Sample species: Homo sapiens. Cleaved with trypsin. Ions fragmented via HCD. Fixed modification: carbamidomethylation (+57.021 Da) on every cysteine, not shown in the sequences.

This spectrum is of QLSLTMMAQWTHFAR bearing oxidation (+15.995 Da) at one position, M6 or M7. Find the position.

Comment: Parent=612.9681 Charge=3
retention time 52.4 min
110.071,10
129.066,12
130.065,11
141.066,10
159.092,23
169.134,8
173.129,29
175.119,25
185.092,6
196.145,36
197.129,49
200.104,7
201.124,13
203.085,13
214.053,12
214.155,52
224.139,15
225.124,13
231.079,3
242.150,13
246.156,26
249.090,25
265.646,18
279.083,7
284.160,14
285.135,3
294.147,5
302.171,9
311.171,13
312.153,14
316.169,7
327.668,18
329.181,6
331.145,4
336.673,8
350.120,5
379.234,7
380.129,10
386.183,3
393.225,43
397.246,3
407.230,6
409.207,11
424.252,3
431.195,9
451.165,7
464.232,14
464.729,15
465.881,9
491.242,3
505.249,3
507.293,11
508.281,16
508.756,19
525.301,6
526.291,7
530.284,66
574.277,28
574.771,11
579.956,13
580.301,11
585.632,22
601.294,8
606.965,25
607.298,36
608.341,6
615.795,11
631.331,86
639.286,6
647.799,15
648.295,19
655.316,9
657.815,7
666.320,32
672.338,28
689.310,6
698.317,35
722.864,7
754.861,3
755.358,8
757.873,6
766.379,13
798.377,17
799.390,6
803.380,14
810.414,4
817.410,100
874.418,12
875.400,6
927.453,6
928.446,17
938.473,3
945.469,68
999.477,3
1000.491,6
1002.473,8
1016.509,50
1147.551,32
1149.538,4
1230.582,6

The modification resides on M6; written in full, QLSLTM[+15.9949]MAQWTHFAR. Supporting ion data: y9^2 at 574.277 and y9 at 1147.551. Fit: M6, not M7.

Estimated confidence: 99%
Annotated peaks: 175.12 = y1, 246.16 = y2, 393.23 = y3, 530.28 = y4, 265.65 = y4^2, 631.33 = y5, 316.17 = y5^2, 817.41 = y6, 409.21 = y6^2, 945.47 = y7, 1016.51 = y8, 508.76 = y8^2, 1147.55 = y9, 574.28 = y9^2, 647.80 = y10^2, 698.32 = y11^2, 754.86 = y12^2, 798.38 = y13^2, 242.15 = b2, 329.18 = b3, 927.45 = y7-H2O, 928.45 = y7-NH3, 464.23 = y7-H2O^2, 464.73 = y7-NH3^2, 999.48 = y8-NH3, 1230.58 = y10-CH4SO, 615.80 = y10-CH4SO^2, 639.29 = y10-NH3^2, 666.32 = y11-CH4SO^2, 689.31 = y11-H2O^2, 722.86 = y12-CH4SO^2, 766.38 = y13-CH4SO^2, 224.14 = b2-H2O, 225.12 = b2-NH3, 311.17 = b3-H2O, 312.15 = b3-NH3, 424.25 = b4-H2O, 525.30 = b5-H2O, 526.29 = b5-NH3, 672.34 = b6-H2O, 803.38 = b7-H2O, 874.42 = b8-H2O, 875.40 = b8-NH3, 1002.47 = b9-H2O, 214.16 = a2, 606.97 = parent-H2O^3, 607.30 = parent-NH3^3, 173.13 = int(LS-CO), 200.10 = int(AQ), 201.12 = int(LS), 203.09 = int(MA), 231.08 = int(TM[+15.9949]-H2O), 249.09 = int(TM[+15.9949]), 279.08 = int(M[+15.9949]M), 284.16 = int(SLT-H2O), 285.14 = int(HF), 302.17 = int(SLT), 331.15 = int(MAQ), 350.12 = int(M[+15.9949]MA), 380.13 = int(TM[+15.9949]M), 386.18 = int(AQW), 451.17 = int(TM[+15.9949]MA), 110.07 = imm H, 159.09 = imm W